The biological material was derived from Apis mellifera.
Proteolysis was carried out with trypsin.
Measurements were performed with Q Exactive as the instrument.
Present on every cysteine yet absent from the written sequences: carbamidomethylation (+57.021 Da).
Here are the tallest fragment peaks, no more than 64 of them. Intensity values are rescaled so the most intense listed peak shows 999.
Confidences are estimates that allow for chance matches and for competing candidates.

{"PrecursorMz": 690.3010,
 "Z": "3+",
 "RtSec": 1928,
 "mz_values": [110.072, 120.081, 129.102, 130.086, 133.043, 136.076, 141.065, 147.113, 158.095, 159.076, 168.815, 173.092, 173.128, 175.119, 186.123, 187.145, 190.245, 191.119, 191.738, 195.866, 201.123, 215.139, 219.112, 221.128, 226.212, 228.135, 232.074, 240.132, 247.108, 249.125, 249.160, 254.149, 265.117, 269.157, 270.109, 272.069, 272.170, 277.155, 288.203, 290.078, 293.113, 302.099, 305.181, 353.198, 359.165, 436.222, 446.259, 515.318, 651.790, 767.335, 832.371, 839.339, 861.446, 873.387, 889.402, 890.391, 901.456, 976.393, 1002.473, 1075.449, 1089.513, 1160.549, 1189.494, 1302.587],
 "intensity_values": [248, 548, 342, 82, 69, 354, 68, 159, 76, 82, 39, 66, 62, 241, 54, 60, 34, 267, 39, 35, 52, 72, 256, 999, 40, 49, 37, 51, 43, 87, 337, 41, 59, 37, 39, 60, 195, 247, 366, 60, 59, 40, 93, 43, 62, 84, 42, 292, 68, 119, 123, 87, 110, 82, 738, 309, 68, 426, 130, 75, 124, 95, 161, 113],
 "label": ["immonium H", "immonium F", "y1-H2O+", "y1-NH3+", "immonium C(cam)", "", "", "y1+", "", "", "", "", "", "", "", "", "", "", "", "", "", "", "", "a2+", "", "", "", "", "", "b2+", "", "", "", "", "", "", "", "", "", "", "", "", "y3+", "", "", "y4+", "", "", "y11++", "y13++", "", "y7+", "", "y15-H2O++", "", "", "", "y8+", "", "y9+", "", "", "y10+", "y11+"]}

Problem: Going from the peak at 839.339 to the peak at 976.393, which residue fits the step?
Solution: The step is 137.054; histidine (H) has residue mass 137.059 and matches it.

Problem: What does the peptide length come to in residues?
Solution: A total of 18 residues.

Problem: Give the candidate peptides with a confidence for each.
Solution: TFGTECALNVHNCEMGTK
Confidence: 99%